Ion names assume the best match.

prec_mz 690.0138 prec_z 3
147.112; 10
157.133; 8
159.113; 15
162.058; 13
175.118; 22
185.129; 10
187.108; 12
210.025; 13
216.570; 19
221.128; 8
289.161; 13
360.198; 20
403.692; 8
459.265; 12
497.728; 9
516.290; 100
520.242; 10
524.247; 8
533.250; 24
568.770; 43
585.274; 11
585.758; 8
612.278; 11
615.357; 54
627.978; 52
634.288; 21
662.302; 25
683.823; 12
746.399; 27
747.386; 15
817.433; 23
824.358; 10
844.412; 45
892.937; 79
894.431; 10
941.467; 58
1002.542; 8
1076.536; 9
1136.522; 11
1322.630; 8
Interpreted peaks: a2 159.113, y1 175.118, b2 187.108, y3 289.161, y4 360.198, y5 459.265, y6 516.290, y7 615.357, y20+++ 627.978, y8 746.399, y9 817.433, y18++ 844.412, y19++ 892.937, y20++ 941.467, b14 1322.630
What it could be:
#1 VSPPPARGDDTSAAMVGVAGGR (99%)
Chemical formula: C85H142N28O30S
Calculated monoisotopic mass: 2067.0167 Da
Precursor mass error: +1.4 ppm
Share of listed intensity explained: 62%
Bond coverage: 11 of 21
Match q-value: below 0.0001

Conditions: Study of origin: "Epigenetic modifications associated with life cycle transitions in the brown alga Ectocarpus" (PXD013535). The sample comes from Ectocarpus siliculosus. The proteins underwent trypsin digestion. Fragmentation was carried out by HCD, with Q Exactive HF-X as the instrument.